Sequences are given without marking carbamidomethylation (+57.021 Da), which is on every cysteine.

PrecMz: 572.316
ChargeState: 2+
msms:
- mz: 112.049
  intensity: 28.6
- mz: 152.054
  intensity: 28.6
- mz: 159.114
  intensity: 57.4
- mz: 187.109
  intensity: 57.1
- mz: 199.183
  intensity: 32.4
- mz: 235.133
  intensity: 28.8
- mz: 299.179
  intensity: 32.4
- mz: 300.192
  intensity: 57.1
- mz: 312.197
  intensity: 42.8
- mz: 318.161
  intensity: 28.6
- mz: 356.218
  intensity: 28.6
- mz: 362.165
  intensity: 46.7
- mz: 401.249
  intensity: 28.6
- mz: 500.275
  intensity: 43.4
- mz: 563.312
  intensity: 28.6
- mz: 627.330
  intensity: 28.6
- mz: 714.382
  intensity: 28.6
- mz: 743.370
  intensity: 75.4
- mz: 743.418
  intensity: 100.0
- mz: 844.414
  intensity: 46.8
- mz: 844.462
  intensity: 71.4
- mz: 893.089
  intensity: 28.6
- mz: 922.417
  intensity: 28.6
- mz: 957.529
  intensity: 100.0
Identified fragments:
y8: 957.53
b2: 187.11
b3: 300.19
b6: 627.33
y4-17: 500.28
a2: 159.11
precursor-18(2+): 563.31
Suggested sequence: SVITPEIEQK (fairly confident, 90%)
Elemental formula: C50H86N12O18 | Matched intensity: 35% | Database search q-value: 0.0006 | Organism: Escherichia coli | Precursor neutral mass: 1142.617 Da

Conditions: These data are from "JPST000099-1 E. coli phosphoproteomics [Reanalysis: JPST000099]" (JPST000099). Sample: Escherichia coli. Sample conditions: extract: phosphopeptide enrichment. Peptides were produced with trypsin as the protease. Instrument used: TripleTOF 5600.